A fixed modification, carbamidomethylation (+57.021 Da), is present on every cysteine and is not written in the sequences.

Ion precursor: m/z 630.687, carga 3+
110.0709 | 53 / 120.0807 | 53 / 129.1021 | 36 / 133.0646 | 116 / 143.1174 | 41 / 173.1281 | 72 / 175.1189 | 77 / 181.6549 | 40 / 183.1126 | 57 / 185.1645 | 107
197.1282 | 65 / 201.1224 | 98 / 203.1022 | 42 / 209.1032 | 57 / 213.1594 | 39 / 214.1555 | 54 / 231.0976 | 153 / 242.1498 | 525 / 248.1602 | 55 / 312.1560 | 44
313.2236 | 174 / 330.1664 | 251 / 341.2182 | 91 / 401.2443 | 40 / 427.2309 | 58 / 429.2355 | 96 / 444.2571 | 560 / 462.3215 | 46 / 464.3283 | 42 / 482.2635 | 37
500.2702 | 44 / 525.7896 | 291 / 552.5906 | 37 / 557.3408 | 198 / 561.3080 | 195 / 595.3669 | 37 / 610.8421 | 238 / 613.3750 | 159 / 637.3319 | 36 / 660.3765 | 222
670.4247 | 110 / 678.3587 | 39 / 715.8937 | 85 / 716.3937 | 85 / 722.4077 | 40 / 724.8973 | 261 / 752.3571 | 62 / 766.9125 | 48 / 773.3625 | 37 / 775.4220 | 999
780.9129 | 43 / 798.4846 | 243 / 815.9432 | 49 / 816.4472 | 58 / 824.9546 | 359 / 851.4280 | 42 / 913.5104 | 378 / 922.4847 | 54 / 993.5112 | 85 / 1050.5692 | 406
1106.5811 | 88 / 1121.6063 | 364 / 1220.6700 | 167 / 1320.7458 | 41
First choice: AGLVTEVVAHDQLLPTAR, probability 0.99
Modifications: none; Explained intensity: 84%; Source protein: Probable enoyl-CoA hydratase EchA16 (Enoyl hydrase) (Unsaturated acyl-CoA hydratase) (Crotonase) (echA16, I6YEH6); Taxon: Mycobacterium tuberculosis; Observed mass: 1889.039 Da; Residues whose order the peaks leave open: A1-L3, P15-A17
Ions assigned: 175.12 -> y1, 444.26 -> y4, 557.34 -> y5, 670.42 -> y6, 798.48 -> y7, 913.51 -> y8, 1050.57 -> y9, 525.79 -> y9(2+), 1121.61 -> y10, 561.31 -> y10(2+), 1220.67 -> y11, 610.84 -> y11(2+), 660.38 -> y12(2+), 724.90 -> y13(2+), 775.42 -> y14(2+), 824.95 -> y15(2+), 242.15 -> b3, 341.22 -> b4, 427.23 -> y4-17, 715.89 -> y13-18(2+), 766.91 -> y14-17(2+), 815.94 -> y15-18(2+), 816.45 -> y15-17(2+), 214.16 -> a3, 313.22 -> a4, 173.13 -> int. VT-28, 183.11 -> int. VT-18, 185.16 -> int. LV-28, 201.12 -> int. VT, 203.10 -> int. TE-28, 209.10 -> int. AH, 213.16 -> int. LV, 231.10 -> int. TE, 312.16 -> int. VTE-18, 330.17 -> int. VTE, 429.24 -> int. VTEV, 110.07 -> immonium H, 716.39 -> y13-18(2+) M+1

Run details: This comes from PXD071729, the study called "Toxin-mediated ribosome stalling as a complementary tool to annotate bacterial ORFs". The sample derives from Mycobacterium tuberculosis H37Rv. The sample was digested using trypsin. Measured on Orbitrap Eclipse.